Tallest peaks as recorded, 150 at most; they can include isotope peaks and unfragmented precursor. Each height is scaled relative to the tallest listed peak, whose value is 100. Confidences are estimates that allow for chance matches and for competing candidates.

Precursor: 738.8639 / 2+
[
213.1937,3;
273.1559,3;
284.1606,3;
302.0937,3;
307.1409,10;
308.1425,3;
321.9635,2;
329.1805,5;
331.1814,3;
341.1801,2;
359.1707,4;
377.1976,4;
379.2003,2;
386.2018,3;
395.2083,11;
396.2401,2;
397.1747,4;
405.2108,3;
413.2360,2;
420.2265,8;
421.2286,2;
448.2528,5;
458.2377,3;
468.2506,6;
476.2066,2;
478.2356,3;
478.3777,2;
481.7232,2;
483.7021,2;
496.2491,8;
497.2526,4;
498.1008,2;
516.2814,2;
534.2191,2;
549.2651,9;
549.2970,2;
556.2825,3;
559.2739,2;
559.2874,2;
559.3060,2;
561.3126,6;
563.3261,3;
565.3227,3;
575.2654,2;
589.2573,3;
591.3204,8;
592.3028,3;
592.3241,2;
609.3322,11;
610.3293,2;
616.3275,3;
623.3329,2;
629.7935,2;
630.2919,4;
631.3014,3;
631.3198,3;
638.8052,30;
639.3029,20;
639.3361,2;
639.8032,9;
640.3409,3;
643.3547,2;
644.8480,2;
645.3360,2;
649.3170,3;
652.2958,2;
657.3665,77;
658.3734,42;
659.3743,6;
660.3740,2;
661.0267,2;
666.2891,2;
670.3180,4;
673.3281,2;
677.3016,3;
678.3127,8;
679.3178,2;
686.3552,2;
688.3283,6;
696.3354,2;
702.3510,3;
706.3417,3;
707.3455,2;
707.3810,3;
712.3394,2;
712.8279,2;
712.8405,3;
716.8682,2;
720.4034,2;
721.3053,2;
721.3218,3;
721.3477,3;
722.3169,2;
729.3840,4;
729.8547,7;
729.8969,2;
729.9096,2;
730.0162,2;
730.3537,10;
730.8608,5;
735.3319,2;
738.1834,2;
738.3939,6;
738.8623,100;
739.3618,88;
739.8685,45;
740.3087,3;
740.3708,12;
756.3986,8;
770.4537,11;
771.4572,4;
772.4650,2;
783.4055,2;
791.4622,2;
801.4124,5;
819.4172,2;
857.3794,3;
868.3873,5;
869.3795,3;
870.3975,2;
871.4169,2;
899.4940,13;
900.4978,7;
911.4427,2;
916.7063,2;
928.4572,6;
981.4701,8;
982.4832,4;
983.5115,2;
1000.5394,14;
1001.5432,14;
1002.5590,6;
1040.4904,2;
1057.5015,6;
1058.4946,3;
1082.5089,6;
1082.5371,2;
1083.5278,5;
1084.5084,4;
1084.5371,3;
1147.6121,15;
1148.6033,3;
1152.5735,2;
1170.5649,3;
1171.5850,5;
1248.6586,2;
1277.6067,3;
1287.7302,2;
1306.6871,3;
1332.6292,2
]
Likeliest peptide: SLH[Carbamidomethyl]TLFGDELC[Carbamidomethyl]K
Match probability: 75%
Precursor neutral mass: 1475.713 Da
Fragment ions: 307.1409 -> y2; 420.2265 -> y3; 549.2651 -> y4; 721.3218 -> y6; 868.3873 -> y7; 981.4701 -> y8; 1082.5089 -> y9; 638.8052 -> y10^2; 395.2083 -> b3; 496.2491 -> b4; 609.3322 -> b5; 756.3986 -> b6; 928.4572 -> b8; 1057.5015 -> b9; 1170.5649 -> b10; 629.7935 -> y10-H2O^2; 630.2919 -> y10-NH3^2; 377.1976 -> b3-H2O; 478.2356 -> b4-H2O; 591.3204 -> b5-H2O; 1152.5735 -> b10-H2O; 729.8547 -> precursor-H2O^2; 730.3537 -> precursor-NH3^2; 738.8623 -> precursor^2; 556.2825 -> int H[Carbamidomethyl]TLF; 308.1425 -> y2 13C; 421.2286 -> y3 13C; 497.2526 -> b4 13C; 592.3241 -> b5-H2O 13C; 639.3029 -> y10^2 13C; 639.8032 -> y10^2 13C2; 730.8608 -> precursor-NH3^2 13C; 739.3618 -> precursor^2 13C; 739.8685 -> precursor^2 13C2; 740.3708 -> precursor^2 13C3

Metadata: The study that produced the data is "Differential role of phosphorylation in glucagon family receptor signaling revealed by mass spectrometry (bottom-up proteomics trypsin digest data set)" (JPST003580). Organism of origin: Homo sapiens. Recorded for this sample: strain: FreeStyle 293-F; material: cells; treatment: vehicle (DMSO); time: 10 min. The protease used was trypsin.